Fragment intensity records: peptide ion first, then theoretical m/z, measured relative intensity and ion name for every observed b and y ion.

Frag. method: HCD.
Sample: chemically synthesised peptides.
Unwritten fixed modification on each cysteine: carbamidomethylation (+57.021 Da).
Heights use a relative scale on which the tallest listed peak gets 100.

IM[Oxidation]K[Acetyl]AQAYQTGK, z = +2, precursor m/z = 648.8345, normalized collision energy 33
MZ 147.1128 INT 11 <y1>
MZ 204.1343 INT 39 <y2>
MZ 261.1267 INT 40 <b2>
MZ 305.1819 INT 53 <y3>
MZ 398.2034 INT 4 <y7++>
MZ 431.2323 INT 50 <b3>
MZ 433.2405 INT 41 <y4>
MZ 502.2694 INT 20 <b4>
MZ 518.7747 INT 12 <y9++>
MZ 592.2924 INT 26 <y10++>
MZ 596.3038 INT 44 <y5>
MZ 667.3409 INT 48 <y6>
MZ 795.3995 INT 47 <y7>
MZ 866.4366 INT 95 <y8>
MZ 1036.5422 INT 100 <y9>

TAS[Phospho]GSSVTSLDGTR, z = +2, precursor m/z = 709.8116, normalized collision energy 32
MZ 173.0921 INT 21 <b2>
MZ 175.1190 INT 7 <y1>
MZ 333.1881 INT 35 <y3>
MZ 340.0904 INT 4 <b3>
MZ 448.2150 INT 13 <y4>
MZ 484.1439 INT 2 <b5>
MZ 561.2991 INT 10 <y5>
MZ 648.3311 INT 35 <y6>
MZ 749.3788 INT 100 <y7>
MZ 848.4472 INT 32 <y8>
MZ 935.4792 INT 53 <y9>
MZ 1022.5113 INT 19 <y10>
MZ 1079.5327 INT 20 <y11>
MZ 1246.5311 INT 6 <y12>

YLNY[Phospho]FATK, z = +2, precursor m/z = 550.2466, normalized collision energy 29
MZ 147.1128 INT 4 <y1>
MZ 248.1605 INT 5 <y2>
MZ 277.1547 INT 14 <b2>
MZ 319.1976 INT 4 <y3>
MZ 391.1976 INT 2 <b3>
MZ 466.2660 INT 9 <y4>
MZ 468.7150 INT 8 <y7++>
MZ 634.2272 INT 2 <b4>
MZ 709.2957 INT 13 <y5>
MZ 823.3386 INT 100 <y6>
MZ 936.4227 INT 27 <y7>